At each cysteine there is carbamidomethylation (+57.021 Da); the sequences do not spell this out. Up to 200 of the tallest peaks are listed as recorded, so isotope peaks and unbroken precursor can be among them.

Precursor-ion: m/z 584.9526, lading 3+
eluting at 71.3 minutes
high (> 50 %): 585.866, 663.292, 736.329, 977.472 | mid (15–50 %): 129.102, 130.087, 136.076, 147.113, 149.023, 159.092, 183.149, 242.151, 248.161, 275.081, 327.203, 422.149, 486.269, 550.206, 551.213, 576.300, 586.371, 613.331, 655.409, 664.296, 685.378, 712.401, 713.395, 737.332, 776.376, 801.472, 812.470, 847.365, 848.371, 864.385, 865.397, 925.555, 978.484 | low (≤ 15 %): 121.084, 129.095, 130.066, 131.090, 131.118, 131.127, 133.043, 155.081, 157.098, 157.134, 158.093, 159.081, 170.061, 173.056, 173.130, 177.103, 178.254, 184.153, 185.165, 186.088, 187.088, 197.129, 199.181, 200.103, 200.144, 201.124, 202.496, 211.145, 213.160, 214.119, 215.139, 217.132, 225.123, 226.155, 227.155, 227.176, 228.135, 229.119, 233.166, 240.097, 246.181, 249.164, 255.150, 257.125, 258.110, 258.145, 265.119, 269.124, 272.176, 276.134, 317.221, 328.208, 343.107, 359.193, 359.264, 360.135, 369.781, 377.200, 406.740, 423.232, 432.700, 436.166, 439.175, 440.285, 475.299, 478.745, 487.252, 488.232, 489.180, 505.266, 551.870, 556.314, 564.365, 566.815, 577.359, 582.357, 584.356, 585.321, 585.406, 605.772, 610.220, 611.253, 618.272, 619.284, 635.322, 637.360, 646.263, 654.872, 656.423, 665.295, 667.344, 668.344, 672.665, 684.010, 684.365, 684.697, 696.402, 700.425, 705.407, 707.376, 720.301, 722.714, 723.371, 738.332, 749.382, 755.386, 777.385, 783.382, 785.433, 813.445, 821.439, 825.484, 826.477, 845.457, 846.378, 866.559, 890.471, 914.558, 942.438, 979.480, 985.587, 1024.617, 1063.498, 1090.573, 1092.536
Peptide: NCFQLILQCAQETK - 0.99
PTMs: only the fixed ones
Chemical formula: C74H121N21O24S2
Calculated monoisotopic mass: 1751.8335 Da
Error: +1.4 ppm
Intensity explained: 47%
Bond coverage: 12 of 13
From protein: Highly divergent homeobox (HDX, Q7Z353)
Residues: 29-42
Order not shown by the fragments: N1-C2
Matched peaks: 663.292 is b(5) | 736.329 is y(6) | 977.472 is y(8) | 550.206 is b(4) | 864.385 is y(7) | 847.365 is y(7)-NH3 | 129.102 is y(1)-H2O | 576.300 is y(5) | 978.484 is y(8) 13C | 147.113 is y(1) | 275.081 is b(2) | 776.376 is b(6) | 737.332 is y(6) 13C | 664.296 is b(5) 13C | 422.149 is b(3) | 551.213 is b(4) 13C | 130.087 is y(1)-NH3 | 242.151 is internal QL | 848.371 is y(7)-NH3 13C | 865.397 is y(7) 13C | 248.161 is y(2) | 979.480 is y(8) 13C2 | 359.193 is y(3)-H2O | 777.385 is b(6) 13C | 436.166 is internal CFQ | 738.332 is y(6) 13C2 | 360.135 is internal QCA | 646.263 is b(5)-NH3 | 846.378 is y(7)-H2O | 133.043 is C(cam) immonium | 377.200 is y(3) | 488.232 is y(4)-NH3 | 276.134 is internal FQ | 487.252 is y(4)-H2O | 489.180 is internal CAQE | 432.700 is y(7)++ | 199.181 is internal LI-CO | 505.266 is y(4) | 665.295 is b(5) 13C2 | 200.103 is internal AQ | 249.164 is y(2) 13C | 258.110 is internal QE | 227.176 is internal LI | 240.097 is internal QE-H2O | 131.090 is y(1)-NH3 13C

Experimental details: The sample is from Homo sapiens. Sample details: strain: U2OS; treatment: untreated; time: 0 h; extract: His10-SUMO-2 conjugate purification (denaturing). Peptides were generated by digestion with trypsin. Peptide fragmentation: HCD.